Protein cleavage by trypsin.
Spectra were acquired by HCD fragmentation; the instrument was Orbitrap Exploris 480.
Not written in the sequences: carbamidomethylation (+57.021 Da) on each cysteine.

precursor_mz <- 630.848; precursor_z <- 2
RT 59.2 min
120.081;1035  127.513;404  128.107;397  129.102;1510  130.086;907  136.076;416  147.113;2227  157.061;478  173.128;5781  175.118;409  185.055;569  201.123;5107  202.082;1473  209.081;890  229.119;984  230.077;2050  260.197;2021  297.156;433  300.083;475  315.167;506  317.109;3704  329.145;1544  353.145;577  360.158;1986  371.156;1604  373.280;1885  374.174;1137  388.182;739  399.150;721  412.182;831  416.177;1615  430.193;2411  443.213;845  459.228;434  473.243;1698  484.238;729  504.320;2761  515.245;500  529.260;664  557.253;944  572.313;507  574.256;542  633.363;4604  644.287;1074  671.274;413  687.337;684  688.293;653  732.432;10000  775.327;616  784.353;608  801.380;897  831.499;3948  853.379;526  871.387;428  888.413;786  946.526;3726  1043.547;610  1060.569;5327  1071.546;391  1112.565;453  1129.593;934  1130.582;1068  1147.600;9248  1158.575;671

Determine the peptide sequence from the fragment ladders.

The neutral mass of the precursor (m/z 630.848, 2+) is 1259.681 Da.

Beginning at water plus a proton (19.018), read the y ions from the C-terminus:
y1 147.113: +128.095 = K
y2 260.197: +113.084 = L/I
y3 373.280: +113.083 = L/I
y4 504.320: +131.040 = M
y5 633.363: +129.043 = E
y6 732.432: +99.069 = V
y7 831.499: +99.067 = V
y8 946.526: +115.027 = D
y9 1060.569: +114.043 = N
y10 1147.600: +87.031 = S
Taking the last y ion from MH+ leaves 113.09 = L/I

The b series goes from the N-terminus, and its starting value is a proton (1.007):
b2 201.123: +200.116 = a gap that could be L/I + S, or T + V
b3 315.167: +114.044 = N
b4 430.193: +115.026 = D
b5 529.260: +99.067 = V
b ion 888.413: +359.153 = a stretch of undetermined residues
End of the b ladder to MH+ - H2O: 354.27 = a stretch of undetermined residues

Result: ISNDVVEMLLK, 1259.680 Da (calculated). Telling L from I takes more than these masses.

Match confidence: confident
Fragment ions:
ion	m/z
y6	732.432
y10	1147.600
a2	173.128
y9	1060.569
b2	201.123
y5	633.363
y7	831.499
y8	946.526
internal-SND	317.109
y4	504.320
b4	430.193
y1	147.113
internal-ND	230.077
y2	260.197
internal-VEM	360.158
y3	373.280
internal-VEML	473.243
internal-SNDV	416.177
internal-NDV	329.145
y1-H2O	129.102
internal-SN	202.082
internal-EML	374.174
y10-NH3	1130.582
internal-VE	229.119
y10-H2O	1129.593
y1-NH3	130.086
internal-DVVE	443.213
b4-H2O	412.182
b8	888.413
b5	529.260
y9-NH3	1043.547
b3	315.167
internal-VVEM	459.228
b3-H2O	297.156
b8-NH3	871.387